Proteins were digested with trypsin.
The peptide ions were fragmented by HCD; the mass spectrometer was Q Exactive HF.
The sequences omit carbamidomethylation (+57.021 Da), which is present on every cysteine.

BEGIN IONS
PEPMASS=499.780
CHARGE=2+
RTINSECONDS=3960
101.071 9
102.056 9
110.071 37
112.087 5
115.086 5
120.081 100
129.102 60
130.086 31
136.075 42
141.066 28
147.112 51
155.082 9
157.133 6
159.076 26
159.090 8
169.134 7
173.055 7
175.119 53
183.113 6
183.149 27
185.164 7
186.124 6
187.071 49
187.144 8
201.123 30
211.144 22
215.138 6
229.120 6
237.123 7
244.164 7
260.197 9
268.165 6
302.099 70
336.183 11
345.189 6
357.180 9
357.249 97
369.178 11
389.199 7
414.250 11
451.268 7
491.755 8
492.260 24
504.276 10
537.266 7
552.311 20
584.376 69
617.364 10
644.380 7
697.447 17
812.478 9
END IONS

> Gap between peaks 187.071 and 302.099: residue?
The peaks are 115.028 apart, matching aspartate (D) with residue mass 115.027.

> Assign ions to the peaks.
147.112 [y1 +K], 260.197 [y2 +L], 357.249 [y3 +P], 584.376 [y6 +GAV], 812.478 [y8 +DL], 187.071 [b2 +AD], 302.099 [b3 +D], 129.102 [y1-H2O], 130.086 [y1-NH3], 159.076 [a2], 268.165 [internal-AVP]

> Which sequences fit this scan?
ADDLGAVPLK [firm]

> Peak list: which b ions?
b2 and b3.